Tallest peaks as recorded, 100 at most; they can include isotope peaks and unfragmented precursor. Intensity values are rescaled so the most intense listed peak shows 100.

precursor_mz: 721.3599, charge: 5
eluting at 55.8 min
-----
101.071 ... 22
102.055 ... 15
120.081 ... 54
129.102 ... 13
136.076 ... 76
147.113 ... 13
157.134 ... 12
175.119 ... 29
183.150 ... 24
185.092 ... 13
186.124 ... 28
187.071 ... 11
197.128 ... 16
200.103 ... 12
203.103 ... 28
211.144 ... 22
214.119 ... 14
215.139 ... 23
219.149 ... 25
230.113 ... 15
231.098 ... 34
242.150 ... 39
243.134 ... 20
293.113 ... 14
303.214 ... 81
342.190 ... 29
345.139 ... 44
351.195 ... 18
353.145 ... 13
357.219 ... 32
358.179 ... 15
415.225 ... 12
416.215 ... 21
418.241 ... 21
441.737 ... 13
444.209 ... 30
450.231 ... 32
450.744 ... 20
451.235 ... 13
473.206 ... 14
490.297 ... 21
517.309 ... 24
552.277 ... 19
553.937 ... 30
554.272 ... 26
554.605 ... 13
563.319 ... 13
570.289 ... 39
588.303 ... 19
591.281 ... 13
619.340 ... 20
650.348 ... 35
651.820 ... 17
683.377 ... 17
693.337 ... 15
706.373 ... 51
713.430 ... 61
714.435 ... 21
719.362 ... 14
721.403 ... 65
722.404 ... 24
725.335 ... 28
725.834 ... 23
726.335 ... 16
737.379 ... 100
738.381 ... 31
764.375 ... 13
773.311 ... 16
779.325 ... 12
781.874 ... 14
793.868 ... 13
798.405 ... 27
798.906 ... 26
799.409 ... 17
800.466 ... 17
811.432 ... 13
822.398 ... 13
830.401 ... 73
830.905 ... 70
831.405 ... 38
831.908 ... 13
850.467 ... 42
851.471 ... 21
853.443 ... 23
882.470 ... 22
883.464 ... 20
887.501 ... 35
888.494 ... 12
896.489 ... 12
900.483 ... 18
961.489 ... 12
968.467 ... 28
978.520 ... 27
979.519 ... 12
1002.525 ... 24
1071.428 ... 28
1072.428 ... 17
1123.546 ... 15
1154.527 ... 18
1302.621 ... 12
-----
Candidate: TENVFVDEPLIHATTYIPLM[+15.9949]DNADSSPVVDKR
How sure: high
Formula: C158H248N40O54S
Calculated mass: 3601.7610 Da
Bonds covered: 17 of 31
Organism: Homo sapiens
Measured neutral mass: 3601.763 Da
Order taken from the database: T1-E2, V6-T15, Y16-I17, D21-A23, P27-V28
Ion assignments: 175.119 -> y1+, 303.214 -> y2+, 418.241 -> y3+, 517.309 -> y4+, 713.430 -> y6+, 357.219 -> y6++, 800.466 -> y7+, 887.501 -> y8+, 1002.525 -> y9+, 1302.621 -> y12+, 651.820 -> y12++, 725.335 -> y13++, 781.874 -> y14++, 830.401 -> y15++, 553.937 -> y15+++, 968.467 -> y17++, 231.098 -> b2+, 345.139 -> b3+, 444.209 -> b4+, 591.281 -> b5+, 693.337 -> y13-CH4SO++, 798.405 -> y15-CH4SO++, 203.103 -> a2+, 416.215 -> a4+, 358.179 -> int PLM[+15.9949], 473.206 -> int PLM[+15.9949]D, 102.055 -> immonium E, 120.081 -> immonium F, 136.076 -> immonium Y, 554.272 -> y15+++ 13C, 554.605 -> y15+++ 13C2, 714.435 -> y6+ 13C, 725.834 -> y13++ 13C, 726.335 -> y13++ 13C2, 798.906 -> y15-CH4SO++ 13C, 799.409 -> y15-CH4SO++ 13C2, 830.905 -> y15++ 13C, 831.405 -> y15++ 13C2, 831.908 -> y15++ 13C3

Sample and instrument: Experimental condition: material: SDS-PAGE gel band of immunoprecipitate; treatment: immunoprecipitation with monoclonal antibody; extract: antibody pull-down, in-gel digest. The digest was prepared with trypsin. Fragmentation was done with HCD.